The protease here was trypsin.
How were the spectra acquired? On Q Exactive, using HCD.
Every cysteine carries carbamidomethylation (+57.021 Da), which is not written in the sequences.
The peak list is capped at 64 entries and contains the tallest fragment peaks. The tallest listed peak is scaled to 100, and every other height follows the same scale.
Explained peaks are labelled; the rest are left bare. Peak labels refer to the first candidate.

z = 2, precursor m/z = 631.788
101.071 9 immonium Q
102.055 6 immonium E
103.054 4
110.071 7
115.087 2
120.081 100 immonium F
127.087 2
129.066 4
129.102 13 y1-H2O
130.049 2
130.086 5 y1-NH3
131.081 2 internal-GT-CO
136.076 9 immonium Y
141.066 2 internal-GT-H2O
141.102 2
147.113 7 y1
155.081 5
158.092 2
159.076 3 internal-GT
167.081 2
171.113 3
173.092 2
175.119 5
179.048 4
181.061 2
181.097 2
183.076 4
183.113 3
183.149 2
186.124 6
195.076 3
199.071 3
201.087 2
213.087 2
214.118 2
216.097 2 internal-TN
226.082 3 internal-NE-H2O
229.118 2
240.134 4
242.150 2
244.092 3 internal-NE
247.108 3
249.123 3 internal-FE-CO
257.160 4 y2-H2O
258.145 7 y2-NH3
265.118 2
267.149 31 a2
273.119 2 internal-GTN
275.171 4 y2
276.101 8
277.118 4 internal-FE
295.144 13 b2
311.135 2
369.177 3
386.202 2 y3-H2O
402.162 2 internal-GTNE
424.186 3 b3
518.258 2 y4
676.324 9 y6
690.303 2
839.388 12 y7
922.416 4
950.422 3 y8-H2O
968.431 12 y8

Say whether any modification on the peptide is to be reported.
The answer is no.

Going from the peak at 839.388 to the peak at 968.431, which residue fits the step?
Difference 129.043, in line with glutamate (E) (residue mass 129.043).

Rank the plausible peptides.
FFEYGTNEQK - confident, 99%